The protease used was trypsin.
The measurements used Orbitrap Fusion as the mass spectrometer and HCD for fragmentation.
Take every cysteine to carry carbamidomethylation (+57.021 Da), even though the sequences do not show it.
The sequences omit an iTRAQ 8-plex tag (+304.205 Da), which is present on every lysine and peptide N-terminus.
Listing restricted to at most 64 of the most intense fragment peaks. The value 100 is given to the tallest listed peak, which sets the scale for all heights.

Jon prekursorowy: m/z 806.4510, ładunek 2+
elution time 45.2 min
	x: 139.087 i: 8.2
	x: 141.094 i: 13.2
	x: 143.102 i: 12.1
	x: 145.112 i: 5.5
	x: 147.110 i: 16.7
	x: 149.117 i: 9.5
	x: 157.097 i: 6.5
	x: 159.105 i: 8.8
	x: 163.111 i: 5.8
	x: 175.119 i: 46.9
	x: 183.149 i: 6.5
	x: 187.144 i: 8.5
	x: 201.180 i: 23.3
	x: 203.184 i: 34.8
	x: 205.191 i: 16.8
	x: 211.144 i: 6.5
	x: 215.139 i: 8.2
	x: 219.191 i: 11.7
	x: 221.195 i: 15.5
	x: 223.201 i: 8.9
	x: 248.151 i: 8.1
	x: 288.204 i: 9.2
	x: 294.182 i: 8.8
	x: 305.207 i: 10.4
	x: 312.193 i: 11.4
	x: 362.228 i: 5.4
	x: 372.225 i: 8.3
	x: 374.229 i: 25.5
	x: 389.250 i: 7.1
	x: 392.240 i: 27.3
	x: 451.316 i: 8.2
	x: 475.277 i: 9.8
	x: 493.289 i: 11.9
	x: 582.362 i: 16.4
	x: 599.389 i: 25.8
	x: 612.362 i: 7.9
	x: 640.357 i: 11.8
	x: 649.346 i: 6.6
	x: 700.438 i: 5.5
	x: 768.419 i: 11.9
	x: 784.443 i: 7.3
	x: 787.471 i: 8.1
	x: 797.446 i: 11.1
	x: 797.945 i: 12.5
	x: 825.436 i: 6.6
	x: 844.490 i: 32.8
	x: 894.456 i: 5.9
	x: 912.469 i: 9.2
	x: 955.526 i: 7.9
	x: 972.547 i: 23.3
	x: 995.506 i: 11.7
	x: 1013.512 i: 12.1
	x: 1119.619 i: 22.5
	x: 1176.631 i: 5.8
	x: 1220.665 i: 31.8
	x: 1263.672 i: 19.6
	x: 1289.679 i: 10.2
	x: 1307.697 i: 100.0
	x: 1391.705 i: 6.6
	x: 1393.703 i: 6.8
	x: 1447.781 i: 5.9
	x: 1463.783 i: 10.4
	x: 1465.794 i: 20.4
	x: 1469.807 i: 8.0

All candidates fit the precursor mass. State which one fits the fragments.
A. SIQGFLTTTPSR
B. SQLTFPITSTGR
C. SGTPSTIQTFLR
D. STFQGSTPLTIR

(D)

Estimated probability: 0.99
Matched peaks: 175.119: y1+ | 288.204: y2+ | 389.250: y3+ | 599.389: y5+ | 700.438: y6+ | 787.471: y7+ | 844.490: y8+ | 972.547: y9+ | 1119.619: y10+ | 1220.665: y11+ | 392.240: b1+ | 493.289: b2+ | 640.357: b3+ | 768.419: b4+ | 825.436: b5+ | 912.469: b6+ | 1013.512: b7+ | 372.225: y3-NH3+ | 582.362: y5-NH3+ | 955.526: y9-NH3+ | 475.277: b2-H2O+ | 894.456: b6-H2O+ | 995.506: b7-H2O+ | 1307.697: b10-NH3+ | 612.362: a3+ | 797.446: parent-H2O++ | 797.945: parent-NH3++ | 183.149: int(PL-CO) | 187.144: int(LT-CO) | 211.144: int(PL) | 215.139: int(LT) | 294.182: int(TPL-H2O) | 312.193: int(TPL)